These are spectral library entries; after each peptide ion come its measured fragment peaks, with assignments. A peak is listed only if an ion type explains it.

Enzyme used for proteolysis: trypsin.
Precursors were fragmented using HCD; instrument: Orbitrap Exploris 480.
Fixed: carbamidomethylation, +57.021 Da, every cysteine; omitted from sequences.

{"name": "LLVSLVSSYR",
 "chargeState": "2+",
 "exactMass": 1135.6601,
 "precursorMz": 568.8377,
 "masses": [136.075,159.113,173.128,175.118,185.164,187.107,199.180,201.123,213.159,227.175,282.180,300.191,321.155,326.243,338.181,395.264,408.185,413.276,425.213,495.218,508.348,512.245,512.291,593.305,594.289,611.313,724.397,793.418,811.429,892.482,910.497,1023.581],
 "heights": [32,25,33,107,83,80,756,50,53,713,75,65,25,59,20,60,18,55,54,34,19,296,20,20,20,426,242,39,979,58,1000,104],
 "ann": ["imm. Y","int(VS-28)","int(SL-28)","y1","int(LV-28)","int(VS)","a2","int(SL)","int(LV)","b2","int(LVS-18)","int(LVS)","y2-17","b3","y2","b4-18","y3-17","b4","y3","y4-17","b5-18","y4","y9(2+)","y5-18","y5-17","y5","y6","y7-18","y7","y8-18","y8","y9"]}
Probability: 0.99

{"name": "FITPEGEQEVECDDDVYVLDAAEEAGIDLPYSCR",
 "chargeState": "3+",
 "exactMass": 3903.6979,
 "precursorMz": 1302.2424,
 "masses": [120.081,136.076,175.119,201.087,233.165,235.144,258.109,259.093,261.160,263.139,300.155,328.187,330.129,335.150,357.177,362.208,387.150,401.167,413.166,422.182,491.250,506.119,541.226,585.245,588.303,665.272,670.269,682.298,774.368,795.383,902.426,910.409,1023.494,1031.469,1080.515,1112.526,1130.537,1151.552,1259.581,1280.595,1409.638,1419.612,1480.674,1551.714,1666.747,1764.691,1779.823,1863.760],
 "heights": [36,252,76,45,37,59,38,32,60,78,39,37,64,71,32,119,39,29,31,123,82,87,31,30,37,47,49,1000,59,408,56,510,151,109,582,48,284,278,147,168,163,37,126,59,75,93,55,87],
 "ann": ["imm. F","imm. Y","y1","int(AE)","a2","int(VY-28)","int(EQ)","int(EE)","b2","int(VY)","int(LDA)","int(VLD)","int(DDV)","y2","int(QEV)","b3","int(EQE)","int(AAEE)","int(PEGE)","y3","int(YVLD)","int(CDDD)","int(PEGEQ)","y4","b5","y5-17","int(PEGEQE)","y5","b7","y6","b8","y7","y8","b9","y9","b10-18","b10","y10","b11","y11","y12","b12","y13","y14","y15","b15","y16","b16"]}
Probability: 0.99